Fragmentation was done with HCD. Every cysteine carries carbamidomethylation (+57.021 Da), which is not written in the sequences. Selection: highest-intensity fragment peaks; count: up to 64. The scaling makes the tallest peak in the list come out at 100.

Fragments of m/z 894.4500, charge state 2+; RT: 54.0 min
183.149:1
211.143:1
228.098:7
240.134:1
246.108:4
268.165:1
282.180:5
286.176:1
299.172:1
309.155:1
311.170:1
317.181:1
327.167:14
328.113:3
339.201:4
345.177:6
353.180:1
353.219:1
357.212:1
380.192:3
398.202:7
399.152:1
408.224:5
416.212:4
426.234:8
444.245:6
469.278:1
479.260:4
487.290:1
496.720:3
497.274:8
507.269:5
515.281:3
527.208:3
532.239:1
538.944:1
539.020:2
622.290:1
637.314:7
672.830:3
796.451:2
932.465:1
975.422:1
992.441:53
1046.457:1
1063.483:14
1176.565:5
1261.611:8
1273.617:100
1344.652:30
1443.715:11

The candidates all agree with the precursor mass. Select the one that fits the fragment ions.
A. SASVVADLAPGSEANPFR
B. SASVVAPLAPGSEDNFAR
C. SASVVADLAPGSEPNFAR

It is B, SASVVAPLAPGSEDNFAR.

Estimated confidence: 99%
Annotation:
| m/z | ion |
|---|---|
| 183.15 | int PL-28 |
| 211.14 | int PL |
| 228.10 | b3-18 |
| 246.11 | b3 |
| 268.17 | int VAP |
| 282.18 | int APL |
| 286.18 | int SVV |
| 317.18 | a4 |
| 327.17 | b4-18 |
| 339.20 | int LAPG |
| 345.18 | b4 |
| 353.22 | int APLA |
| 357.21 | int ASVV |
| 426.23 | b5-18 |
| 444.25 | b5 |
| 487.29 | a6 |
| 496.72 | y9^2 |
| 497.27 | b6-18 |
| 507.27 | y4 |
| 515.28 | b6 |
| 532.24 | y10^2 |
| 622.29 | y5 |
| 637.31 | y12^2 |
| 672.83 | y13^2 |
| 796.45 | b9 |
| 975.42 | y9-17 |
| 992.44 | y9 |
| 1046.46 | y10-17 |
| 1063.48 | y10 |
| 1176.57 | y11 |
| 1273.62 | y12 |
| 1344.65 | y13 |
| 1443.72 | y14 |